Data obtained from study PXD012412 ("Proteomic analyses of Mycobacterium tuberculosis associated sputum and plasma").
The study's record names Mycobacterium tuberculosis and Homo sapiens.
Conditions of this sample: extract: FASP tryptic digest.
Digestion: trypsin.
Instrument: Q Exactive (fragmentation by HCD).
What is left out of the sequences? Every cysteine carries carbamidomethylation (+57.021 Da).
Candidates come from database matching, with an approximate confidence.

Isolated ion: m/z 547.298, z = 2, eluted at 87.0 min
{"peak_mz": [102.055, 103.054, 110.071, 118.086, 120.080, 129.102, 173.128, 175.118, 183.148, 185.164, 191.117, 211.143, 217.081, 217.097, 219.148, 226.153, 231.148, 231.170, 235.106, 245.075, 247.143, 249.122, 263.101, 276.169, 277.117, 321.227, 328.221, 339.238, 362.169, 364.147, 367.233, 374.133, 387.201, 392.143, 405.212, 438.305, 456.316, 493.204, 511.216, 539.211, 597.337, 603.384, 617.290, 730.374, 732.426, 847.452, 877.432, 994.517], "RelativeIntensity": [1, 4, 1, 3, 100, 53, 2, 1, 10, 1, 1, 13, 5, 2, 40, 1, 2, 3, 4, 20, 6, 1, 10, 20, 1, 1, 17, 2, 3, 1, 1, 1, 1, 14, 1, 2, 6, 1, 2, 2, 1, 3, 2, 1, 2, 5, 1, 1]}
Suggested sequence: VFDEFKPLV, confident
Modifications: none | Intensity explained: 79% | Bonds covered: 8 of 8 | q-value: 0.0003 | Order not fixed by the main ion series: none
Assigned peaks: 118.086 y(1) | 231.170 y(2) | 328.221 y(3) | 456.316 y(4) | 603.384 y(5) | 732.426 y(6) | 847.452 y(7) | 994.517 y(8) | 247.143 b(2) | 362.169 b(3) | 438.305 y(4)-H2O | 219.148 a(2) | 183.148 int. PL-CO | 211.143 int. PL | 217.081 int. DE-CO | 226.153 int. KP | 235.106 int. FD-CO | 245.075 int. DE | 249.122 int. EF-CO | 263.101 int. FD | 276.169 int. FK | 277.117 int. EF | 339.238 int. KPL | 374.133 int. FDE-H2O | 387.201 int. EFK-H2O | 392.143 int. FDE | 405.212 int. EFK | 539.211 int. FDEF | 102.055 E immonium | 120.080 F immonium